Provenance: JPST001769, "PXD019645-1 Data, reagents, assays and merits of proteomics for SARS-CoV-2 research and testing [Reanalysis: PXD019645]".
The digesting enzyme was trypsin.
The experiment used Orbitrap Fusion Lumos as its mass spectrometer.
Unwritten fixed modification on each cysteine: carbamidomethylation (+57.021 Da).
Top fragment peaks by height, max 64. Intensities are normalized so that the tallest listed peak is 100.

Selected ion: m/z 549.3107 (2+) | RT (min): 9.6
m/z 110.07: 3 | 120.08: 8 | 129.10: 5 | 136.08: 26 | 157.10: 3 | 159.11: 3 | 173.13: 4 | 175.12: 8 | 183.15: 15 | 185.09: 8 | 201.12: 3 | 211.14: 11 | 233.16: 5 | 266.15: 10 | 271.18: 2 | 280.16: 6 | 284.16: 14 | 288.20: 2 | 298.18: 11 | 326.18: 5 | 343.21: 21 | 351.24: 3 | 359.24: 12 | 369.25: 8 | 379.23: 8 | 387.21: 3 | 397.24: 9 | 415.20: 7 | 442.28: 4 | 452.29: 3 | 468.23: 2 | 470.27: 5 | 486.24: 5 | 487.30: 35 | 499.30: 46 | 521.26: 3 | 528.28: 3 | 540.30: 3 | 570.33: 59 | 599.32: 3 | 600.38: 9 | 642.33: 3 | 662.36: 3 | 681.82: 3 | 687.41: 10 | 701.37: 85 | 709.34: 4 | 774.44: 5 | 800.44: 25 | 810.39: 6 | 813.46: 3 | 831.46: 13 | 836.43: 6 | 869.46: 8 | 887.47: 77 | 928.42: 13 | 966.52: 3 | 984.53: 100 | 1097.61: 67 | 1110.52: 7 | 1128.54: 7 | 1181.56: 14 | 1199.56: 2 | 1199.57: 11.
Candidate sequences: {"LPSVMAGVPAR": 0.99}
Share of listed intensity explained: 73% | Cleavages seen: 9 of 10 | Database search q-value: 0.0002
Fragment annotation:
* 129.10 = internal GV-CO
* 157.10 = internal GV
* 175.12 = y1
* 183.15 = a2
* 185.09 = internal PS
* 211.14 = b2
* 266.15 = internal PSV-H2O
* 280.16 = b3-H2O
* 284.16 = internal PSV
* 298.18 = b3
* 326.18 = y3-NH3
* 343.21 = y3
* 369.25 = a4
* 379.23 = b4-H2O
* 397.24 = b4
* 415.20 = internal PSVM
* 442.28 = y4
* 486.24 = internal PSVMA
* 499.30 = y5
* 528.28 = b5
* 540.30 = parent-H2O++
* 570.33 = y6
* 599.32 = b6
* 701.37 = y7
* 800.44 = y8
* 869.46 = y9-H2O
* 887.47 = y9
* 966.52 = y10-H2O
* 984.53 = y10
* 1097.61 = parent